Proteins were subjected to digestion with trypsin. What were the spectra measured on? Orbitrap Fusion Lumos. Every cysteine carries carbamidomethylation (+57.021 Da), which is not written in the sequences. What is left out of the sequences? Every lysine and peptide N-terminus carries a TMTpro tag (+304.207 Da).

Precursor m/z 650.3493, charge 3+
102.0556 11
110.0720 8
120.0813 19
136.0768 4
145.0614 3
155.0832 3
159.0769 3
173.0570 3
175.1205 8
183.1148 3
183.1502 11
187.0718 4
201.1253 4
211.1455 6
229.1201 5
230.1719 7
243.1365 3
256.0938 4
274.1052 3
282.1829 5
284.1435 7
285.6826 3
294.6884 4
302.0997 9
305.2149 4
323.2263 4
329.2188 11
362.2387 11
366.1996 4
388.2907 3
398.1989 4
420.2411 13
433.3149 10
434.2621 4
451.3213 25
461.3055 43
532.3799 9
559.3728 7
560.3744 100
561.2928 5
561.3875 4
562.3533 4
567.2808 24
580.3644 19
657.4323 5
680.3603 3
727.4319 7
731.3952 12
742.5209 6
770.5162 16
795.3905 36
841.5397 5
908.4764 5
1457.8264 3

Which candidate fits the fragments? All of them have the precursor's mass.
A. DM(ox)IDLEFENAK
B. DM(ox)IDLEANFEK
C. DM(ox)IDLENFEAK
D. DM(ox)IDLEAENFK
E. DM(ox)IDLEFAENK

The answer is B.

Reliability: secure
Peak identities: 102.0556: imm(E), 120.0813: imm(F), 305.2149: intact tag, 420.2411: b1, 451.3213: y1, 562.3533: y2-H2O, 567.2808: b2, 580.3644: y2, 680.3603: b3, 727.4319: y3, 731.3952: b4-CH4SO, 795.3905: b4, 908.4764: b5